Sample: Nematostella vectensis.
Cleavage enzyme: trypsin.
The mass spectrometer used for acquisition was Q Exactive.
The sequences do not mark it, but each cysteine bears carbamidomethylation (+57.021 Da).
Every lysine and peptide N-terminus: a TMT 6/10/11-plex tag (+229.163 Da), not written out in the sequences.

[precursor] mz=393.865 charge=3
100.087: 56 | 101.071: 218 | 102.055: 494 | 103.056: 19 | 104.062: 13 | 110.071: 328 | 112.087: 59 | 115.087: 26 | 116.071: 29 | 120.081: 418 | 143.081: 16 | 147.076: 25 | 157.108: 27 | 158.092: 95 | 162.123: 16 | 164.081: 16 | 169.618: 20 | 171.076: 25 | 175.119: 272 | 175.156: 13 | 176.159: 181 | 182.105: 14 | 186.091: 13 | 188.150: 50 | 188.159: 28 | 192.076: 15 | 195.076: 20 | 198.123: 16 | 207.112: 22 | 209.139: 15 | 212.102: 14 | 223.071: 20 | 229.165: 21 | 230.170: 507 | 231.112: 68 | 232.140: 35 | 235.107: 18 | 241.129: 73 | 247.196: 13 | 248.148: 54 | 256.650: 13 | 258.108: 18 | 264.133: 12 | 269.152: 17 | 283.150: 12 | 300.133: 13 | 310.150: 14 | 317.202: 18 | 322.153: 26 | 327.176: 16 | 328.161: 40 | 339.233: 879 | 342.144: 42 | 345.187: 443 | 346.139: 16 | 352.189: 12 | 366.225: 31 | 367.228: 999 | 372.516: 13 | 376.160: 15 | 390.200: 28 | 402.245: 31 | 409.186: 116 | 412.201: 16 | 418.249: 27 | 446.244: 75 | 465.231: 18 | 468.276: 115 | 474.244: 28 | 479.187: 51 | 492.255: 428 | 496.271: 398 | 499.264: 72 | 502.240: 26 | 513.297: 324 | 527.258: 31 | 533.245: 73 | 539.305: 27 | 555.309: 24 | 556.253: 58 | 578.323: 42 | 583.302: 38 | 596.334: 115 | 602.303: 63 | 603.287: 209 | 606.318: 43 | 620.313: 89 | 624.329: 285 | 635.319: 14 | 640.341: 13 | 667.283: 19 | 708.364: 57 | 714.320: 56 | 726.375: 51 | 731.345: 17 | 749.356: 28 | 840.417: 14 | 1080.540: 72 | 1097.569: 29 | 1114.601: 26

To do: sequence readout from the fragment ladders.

The precursor sits at m/z 393.865 with charge 3+, so the neutral mass is 1178.573 Da.

The y series is read from the C-terminus and starts from water plus a proton (19.018):
y1 175.119: +156.101 = R
y2 322.153: +147.034 = M(+15.99)
y3 409.186: +87.033 = S
y4 556.253: +147.067 = F
Taking the last y ion from MH+ leaves 623.33 = an unassigned stretch

b ladder, read from the N-terminal end, beginning with a proton (1.007):
b1 367.228: +366.221 = H with the terminal +229.16
b2 496.271: +129.043 = E
b3 624.329: +128.058 = Q

The match is HEQFSM[Oxidation]R (calculated mass 1178.571 Da).

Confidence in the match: 99%
Identified fragments:
m/z 367.228: b1
m/z 339.233: a1
m/z 230.170: intact tag
m/z 102.055: immonium E
m/z 345.187: y3-64
m/z 492.255: y4-64
m/z 120.081: immonium F
m/z 496.271: b2
m/z 110.071: immonium H
m/z 624.329: b3
m/z 175.119: y1
m/z 101.071: immonium Q
m/z 409.186: y3
m/z 596.334: a3
m/z 468.276: a2
m/z 158.092: y1-17
m/z 620.313: y5-64
m/z 112.087: immonium R-17
m/z 556.253: y4
m/z 606.318: b3-18
m/z 749.356: y6-64
m/z 157.108: y1-18
m/z 322.153: y2
m/z 207.112: internal FS-28
m/z 667.283: y5-17
m/z 235.107: internal FS
m/z 258.108: internal EQ
m/z 840.417: b5-18
m/z 186.091: y4(3+)